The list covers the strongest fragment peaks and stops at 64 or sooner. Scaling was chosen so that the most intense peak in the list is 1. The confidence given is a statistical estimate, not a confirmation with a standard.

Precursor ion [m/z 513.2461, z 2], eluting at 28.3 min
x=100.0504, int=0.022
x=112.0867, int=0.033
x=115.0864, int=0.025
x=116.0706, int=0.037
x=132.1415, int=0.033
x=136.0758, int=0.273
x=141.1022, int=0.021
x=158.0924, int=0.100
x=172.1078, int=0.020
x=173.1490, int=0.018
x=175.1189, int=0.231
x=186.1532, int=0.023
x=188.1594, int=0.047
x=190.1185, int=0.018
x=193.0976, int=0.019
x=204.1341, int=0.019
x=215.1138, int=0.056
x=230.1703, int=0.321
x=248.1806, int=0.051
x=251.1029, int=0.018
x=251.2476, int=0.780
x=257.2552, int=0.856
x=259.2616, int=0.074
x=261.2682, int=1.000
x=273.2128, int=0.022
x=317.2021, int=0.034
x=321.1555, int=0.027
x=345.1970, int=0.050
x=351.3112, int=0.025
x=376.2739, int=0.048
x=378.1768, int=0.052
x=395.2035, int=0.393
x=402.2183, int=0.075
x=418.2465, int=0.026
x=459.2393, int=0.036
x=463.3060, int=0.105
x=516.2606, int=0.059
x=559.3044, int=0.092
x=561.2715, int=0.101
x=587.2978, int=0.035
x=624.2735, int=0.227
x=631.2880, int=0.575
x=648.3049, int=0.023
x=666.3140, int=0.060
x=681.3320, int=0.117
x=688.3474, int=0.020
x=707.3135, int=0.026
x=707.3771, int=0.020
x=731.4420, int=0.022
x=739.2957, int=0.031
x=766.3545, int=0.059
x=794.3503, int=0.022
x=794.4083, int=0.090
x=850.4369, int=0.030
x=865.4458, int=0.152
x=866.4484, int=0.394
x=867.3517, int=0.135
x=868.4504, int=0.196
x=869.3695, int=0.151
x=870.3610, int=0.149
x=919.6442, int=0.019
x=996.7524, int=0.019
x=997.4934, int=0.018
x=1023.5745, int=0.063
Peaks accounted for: 175.1189 (y1), 395.2035 (y3), 624.2735 (y6), 739.2957 (y7), 402.2183 (b2), 459.2393 (b3), 516.2606 (b4), 631.2880 (b5), 794.3503 (b6), 158.0924 (y1-NH3), 215.1138 (y2-NH3), 378.1768 (y3-NH3), 766.3545 (a6), 112.0867 (imm. R-NH3), 136.0758 (imm. Y), 230.1703 (whole tag)
First choice: [TMT6plex]-GDGGDYGR (almost certain, 99%)
Calculated mass: 1024.4777 Da; Mass error: -0.0 ppm; Share of listed intensity explained: 32%; Bonds covered: 7 of 7; Order not shown by the fragments: none

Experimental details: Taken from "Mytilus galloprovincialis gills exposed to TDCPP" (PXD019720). The sample was sourced from Mytilus galloprovincialis. Sample details: run type: fraction series; material: gills; mixed conditions: control, solvent control (acetone) and TDCPP 10 µg/L at 7 and 28 days; extract: high pH reversed-phase peptide fraction; fraction: fraction 1. Digested with trypsin. Acquisition instrument: LTQ Orbitrap Elite.